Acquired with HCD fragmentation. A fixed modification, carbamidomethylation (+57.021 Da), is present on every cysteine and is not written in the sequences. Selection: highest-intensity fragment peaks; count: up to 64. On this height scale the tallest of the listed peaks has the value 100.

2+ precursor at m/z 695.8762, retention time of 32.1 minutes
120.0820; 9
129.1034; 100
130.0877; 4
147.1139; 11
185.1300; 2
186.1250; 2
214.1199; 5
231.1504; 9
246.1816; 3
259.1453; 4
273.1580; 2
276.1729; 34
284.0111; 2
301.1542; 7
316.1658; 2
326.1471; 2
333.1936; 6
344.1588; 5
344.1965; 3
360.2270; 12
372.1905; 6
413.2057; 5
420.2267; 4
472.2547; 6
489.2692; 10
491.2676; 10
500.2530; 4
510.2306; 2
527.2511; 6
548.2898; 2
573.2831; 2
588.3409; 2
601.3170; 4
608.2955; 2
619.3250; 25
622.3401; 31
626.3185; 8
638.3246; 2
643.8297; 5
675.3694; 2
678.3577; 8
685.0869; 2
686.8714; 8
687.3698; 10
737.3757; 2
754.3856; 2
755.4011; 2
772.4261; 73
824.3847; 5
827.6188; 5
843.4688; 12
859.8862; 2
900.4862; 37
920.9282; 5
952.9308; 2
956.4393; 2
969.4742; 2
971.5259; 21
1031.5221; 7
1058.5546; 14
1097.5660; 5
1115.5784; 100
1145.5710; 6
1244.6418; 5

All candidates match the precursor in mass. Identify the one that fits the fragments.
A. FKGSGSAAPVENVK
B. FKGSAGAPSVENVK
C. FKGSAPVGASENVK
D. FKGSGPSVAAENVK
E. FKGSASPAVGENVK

B

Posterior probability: 99%
What each peak is: 129.1034 y1-18; 1115.5784 y12; 772.4261 y7; 900.4862 y9; 276.1729 b2; 622.3401 y13^2; 619.3250 b7; 971.5259 y10; 1058.5546 y11; 360.2270 y3; 843.4688 y8; 147.1139 y1; 489.2692 y4; 687.3698 precursor-17^2; 491.2676 b5; 120.0820 immonium F; 626.3185 PSVENV internal; 686.8714 precursor-18^2; 1031.5221 b11; 1145.5710 b12; 333.1936 b3; 527.2511 PSVEN internal; 1244.6418 b13; 214.1199 NV internal; 1097.5660 y12-18; 413.2057 PSVE internal; 130.0877 y1-17; 601.3170 b7-18; 259.1453 b2-17; 420.2267 b4; 344.1965 KGSA internal; 246.1816 y2; 186.1250 KG internal; 755.4011 y7-17; 316.1658 b3-17; 675.3694 y6; 588.3409 y5; 573.2831 b12^2; 548.2898 b6; 273.1580 KGS internal